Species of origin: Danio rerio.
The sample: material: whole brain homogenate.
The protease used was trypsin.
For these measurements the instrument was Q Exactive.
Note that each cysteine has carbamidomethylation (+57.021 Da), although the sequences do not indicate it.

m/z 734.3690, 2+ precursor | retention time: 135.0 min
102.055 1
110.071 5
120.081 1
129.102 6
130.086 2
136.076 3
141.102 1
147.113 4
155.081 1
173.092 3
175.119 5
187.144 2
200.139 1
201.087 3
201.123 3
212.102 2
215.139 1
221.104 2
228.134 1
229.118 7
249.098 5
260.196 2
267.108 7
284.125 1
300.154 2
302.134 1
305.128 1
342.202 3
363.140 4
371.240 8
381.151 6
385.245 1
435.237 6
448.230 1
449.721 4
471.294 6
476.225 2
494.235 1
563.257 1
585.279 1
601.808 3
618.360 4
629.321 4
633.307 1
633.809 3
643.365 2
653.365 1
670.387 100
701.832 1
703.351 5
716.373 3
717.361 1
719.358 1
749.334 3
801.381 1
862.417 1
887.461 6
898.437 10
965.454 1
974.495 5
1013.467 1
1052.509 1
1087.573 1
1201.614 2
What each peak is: a(1) = 102.055, imm(H) = 110.071, imm(F) = 120.081, y(1)-H2O = 129.102, y(1)-NH3 = 130.086, y(1) = 147.113, b(2)-H2O = 249.098, y(2) = 260.196, b(2) = 267.108, b(3)-H2O = 363.140, b(3) = 381.151, y(4) = 471.294, b(4)-H2O = 476.225, b(4) = 494.235, b(5)-H2O = 563.257, y(5) = 618.360, y(8) = 887.461, y(9) = 974.495, y(10) = 1087.573, y(11) = 1201.614
Interpretation: EHNISPGDFPNLK
Confidence: almost certain
Molecular formula: C65H98N18O21 | Monoisotopic mass: 1466.7154 Da | Share of listed intensity explained: 25% | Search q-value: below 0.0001 | Observed mass: 1466.723 Da | Residues whose order the peaks leave open: E1-H2, P6-D8, P10-N11